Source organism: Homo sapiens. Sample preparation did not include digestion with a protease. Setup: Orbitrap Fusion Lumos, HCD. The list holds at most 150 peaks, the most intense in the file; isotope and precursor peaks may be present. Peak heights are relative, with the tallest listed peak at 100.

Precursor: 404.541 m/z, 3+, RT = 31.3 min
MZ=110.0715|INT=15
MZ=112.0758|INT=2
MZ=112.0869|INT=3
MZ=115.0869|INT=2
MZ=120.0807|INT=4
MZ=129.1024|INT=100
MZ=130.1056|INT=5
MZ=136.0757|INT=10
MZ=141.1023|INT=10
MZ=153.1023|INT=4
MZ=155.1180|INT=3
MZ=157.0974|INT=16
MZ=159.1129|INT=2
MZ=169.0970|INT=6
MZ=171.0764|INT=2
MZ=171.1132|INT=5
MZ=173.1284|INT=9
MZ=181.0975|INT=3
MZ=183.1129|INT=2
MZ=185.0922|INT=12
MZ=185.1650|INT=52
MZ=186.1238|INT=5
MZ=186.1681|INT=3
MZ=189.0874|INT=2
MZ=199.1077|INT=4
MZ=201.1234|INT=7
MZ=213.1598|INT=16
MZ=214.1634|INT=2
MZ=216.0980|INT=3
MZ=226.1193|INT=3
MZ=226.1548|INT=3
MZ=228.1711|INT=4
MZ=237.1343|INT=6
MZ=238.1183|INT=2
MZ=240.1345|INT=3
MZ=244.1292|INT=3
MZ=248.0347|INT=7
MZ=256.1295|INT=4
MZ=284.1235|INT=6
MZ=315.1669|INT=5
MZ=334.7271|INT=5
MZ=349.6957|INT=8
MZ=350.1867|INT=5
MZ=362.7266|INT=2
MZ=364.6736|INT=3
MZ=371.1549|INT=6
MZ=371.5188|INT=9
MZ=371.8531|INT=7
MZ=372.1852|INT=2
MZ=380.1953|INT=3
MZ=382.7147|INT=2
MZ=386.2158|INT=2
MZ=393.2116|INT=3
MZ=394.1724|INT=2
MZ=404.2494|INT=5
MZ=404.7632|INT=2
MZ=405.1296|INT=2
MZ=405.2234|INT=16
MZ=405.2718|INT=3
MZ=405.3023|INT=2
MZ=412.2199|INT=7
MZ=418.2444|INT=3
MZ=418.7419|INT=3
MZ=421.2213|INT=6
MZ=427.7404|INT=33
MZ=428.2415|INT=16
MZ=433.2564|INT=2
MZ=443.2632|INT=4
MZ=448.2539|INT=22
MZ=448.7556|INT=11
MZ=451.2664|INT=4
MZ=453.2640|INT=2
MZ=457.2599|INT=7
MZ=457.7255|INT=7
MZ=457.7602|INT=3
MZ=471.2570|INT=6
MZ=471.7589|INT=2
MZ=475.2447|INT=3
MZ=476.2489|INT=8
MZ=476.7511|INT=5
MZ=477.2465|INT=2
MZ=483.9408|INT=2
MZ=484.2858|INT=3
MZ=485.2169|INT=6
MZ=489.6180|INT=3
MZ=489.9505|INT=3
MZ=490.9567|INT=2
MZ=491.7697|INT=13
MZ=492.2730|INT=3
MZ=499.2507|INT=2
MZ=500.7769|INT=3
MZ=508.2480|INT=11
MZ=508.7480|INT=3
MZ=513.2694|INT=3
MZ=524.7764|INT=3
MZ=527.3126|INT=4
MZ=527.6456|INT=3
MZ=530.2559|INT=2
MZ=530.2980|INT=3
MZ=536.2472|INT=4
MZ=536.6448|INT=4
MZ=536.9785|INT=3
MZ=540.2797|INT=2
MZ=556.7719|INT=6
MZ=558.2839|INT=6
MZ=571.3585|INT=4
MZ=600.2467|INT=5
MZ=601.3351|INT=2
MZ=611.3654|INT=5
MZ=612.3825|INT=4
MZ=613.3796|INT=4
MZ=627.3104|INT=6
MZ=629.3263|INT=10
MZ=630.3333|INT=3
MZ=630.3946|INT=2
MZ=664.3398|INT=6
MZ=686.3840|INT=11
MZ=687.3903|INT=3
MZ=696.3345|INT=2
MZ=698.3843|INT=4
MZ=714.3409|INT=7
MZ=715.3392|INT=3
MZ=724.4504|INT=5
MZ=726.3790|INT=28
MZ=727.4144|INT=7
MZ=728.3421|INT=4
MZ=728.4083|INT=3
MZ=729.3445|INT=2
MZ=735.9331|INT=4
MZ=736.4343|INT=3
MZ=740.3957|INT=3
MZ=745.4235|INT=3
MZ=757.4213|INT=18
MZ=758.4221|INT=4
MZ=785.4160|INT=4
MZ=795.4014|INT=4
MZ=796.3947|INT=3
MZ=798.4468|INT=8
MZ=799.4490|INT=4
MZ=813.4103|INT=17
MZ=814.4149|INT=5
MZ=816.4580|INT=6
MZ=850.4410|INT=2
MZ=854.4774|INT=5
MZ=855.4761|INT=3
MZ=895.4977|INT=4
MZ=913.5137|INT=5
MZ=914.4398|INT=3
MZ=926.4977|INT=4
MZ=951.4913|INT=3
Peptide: VPTSVKDM[Oxidation]RY (0.90)
Formula: C52H86N14O17S
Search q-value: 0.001
From protein: Structural maintenance of chromosomes flexible hinge domain-containing protein 1 (SMCHD1, A6NHR9)
Residues: 1114-1123
Order not fixed by the main ion series: S4-V5, M8-Y10
Marked peaks: Imm-R-NH3 = 112.0869, Imm-Y = 136.0757, y5^2 = 364.6736, y9^3 = 371.5188, y9^3+i = 371.8531, y9^3+2i = 372.1852, y3-CH4SO = 421.2213, y7^2 = 457.7255, y8-CH4SO^2 = 476.2489, y8-CH4SO^2+i = 476.7511, y3 = 485.2169, y8-H2O^2 = 499.2507, y8^2 = 508.2480, y8^2+i = 508.7480, y9-CH4SO^2 = 524.7764, y4-CH4SO = 536.2472, y9^2 = 556.7719, y4 = 600.2467, y5-CH4SO = 664.3398, y5 = 728.3421, y5+i = 729.3445, y7-CH4SO = 850.4410, y7 = 914.4398, y8-CH4SO = 951.4913